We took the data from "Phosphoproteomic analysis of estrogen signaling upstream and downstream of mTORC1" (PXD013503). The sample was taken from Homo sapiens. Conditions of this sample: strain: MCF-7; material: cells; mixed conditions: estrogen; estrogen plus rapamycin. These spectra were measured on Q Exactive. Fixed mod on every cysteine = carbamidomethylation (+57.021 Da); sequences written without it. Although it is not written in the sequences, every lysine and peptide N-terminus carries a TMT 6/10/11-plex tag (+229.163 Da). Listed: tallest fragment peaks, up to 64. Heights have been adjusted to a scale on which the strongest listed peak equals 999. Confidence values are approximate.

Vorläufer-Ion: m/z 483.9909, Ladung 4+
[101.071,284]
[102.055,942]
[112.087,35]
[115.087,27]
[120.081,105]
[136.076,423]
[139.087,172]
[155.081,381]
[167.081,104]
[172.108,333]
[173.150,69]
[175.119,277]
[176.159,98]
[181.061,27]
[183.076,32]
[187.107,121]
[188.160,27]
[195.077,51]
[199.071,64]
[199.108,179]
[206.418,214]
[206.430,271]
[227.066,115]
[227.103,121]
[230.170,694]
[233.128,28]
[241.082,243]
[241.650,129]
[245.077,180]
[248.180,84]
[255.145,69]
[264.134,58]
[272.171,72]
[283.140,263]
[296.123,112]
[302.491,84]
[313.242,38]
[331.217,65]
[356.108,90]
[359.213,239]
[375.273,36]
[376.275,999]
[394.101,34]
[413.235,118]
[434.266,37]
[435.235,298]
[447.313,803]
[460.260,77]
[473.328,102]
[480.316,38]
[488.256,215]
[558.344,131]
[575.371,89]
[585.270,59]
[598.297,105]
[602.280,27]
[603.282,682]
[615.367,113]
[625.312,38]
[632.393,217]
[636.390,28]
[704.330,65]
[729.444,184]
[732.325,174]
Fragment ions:
| m/z | ion |
|---|---|
| 376.275 | y1 |
| 447.313 | y2 |
| 575.371 | y3 |
| 632.393 | y4 |
| 729.444 | y5 |
| 359.213 | b1 |
| 488.256 | b2 |
| 603.282 | b3 |
| 732.325 | b4 |
| 558.344 | y3-NH3 |
| 615.367 | y4-NH3 |
| 585.270 | b3-H2O |
| 331.217 | a1 |
| 460.260 | a2 |
| 704.330 | a4 |
| 283.140 | internal PGQ |
| 101.071 | immonium Q |
| 102.055 | immonium E |
| 230.170 | tag ion |
Candidate sequences:
1. EEDEEEDVPGQAK	99%
Mods: only the fixed ones | Elemental formula: C75[13C]8H131N17[15N]2O33 | Monoisotopic mass: 1931.9366 Da | Precursor error: -1.1 ppm | Protein: Calreticulin (CALR, P27797) | Precursor neutral mass: 1931.934 Da